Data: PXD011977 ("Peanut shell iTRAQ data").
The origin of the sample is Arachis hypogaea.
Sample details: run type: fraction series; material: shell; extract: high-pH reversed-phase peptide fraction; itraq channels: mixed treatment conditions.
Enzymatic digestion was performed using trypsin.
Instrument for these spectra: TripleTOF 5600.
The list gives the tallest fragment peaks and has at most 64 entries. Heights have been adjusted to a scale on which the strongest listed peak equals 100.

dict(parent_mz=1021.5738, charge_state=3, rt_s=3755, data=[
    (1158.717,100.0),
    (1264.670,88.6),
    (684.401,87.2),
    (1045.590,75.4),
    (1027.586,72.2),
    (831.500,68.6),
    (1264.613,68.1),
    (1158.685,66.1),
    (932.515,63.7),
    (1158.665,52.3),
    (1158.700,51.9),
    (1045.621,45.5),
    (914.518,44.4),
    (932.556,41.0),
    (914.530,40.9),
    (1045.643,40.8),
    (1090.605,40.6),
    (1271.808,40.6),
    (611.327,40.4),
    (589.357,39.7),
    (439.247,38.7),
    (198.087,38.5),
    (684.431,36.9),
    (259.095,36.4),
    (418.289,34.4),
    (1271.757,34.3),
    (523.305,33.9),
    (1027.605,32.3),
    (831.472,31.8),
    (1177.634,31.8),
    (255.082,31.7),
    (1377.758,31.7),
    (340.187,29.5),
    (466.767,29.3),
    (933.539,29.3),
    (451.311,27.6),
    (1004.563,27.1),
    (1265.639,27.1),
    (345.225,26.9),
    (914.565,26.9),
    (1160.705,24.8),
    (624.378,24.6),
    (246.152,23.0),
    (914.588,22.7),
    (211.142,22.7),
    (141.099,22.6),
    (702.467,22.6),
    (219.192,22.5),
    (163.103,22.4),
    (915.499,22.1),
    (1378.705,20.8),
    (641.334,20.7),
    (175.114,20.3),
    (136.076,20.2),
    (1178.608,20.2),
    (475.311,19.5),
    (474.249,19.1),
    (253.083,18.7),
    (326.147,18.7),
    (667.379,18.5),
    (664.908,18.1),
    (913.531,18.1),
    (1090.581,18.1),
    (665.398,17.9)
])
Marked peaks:
  246.152 y2+
  340.187 int(PLE)
  345.225 y3+
  418.289 b1+
  466.767 y8++
  475.311 b2+
  589.357 b3+
  667.379 y6-NH3+
  684.401 y6+
  684.431 b4-H2O+
  831.472 y7+
  831.500 b5+
  914.518 y8-H2O+
  914.530 b6-H2O+
  915.499 b6-NH3+
  932.515 y8+
  1027.605 b7-H2O+
  1045.621 b7+
  1090.581 y10+
  1158.700 b8+
  1177.634 y11+
  1264.670 y12+
  1271.808 b9+
  1377.758 y13+
Putative peptide: (+304.21)-IGNIETLLIGSAAGAISSSATFPLEVAR (99%)
Mods: an iTRAQ 8-plex tag on the N-terminus
Explained intensity: 42%
Bonds covered: 16 of 27
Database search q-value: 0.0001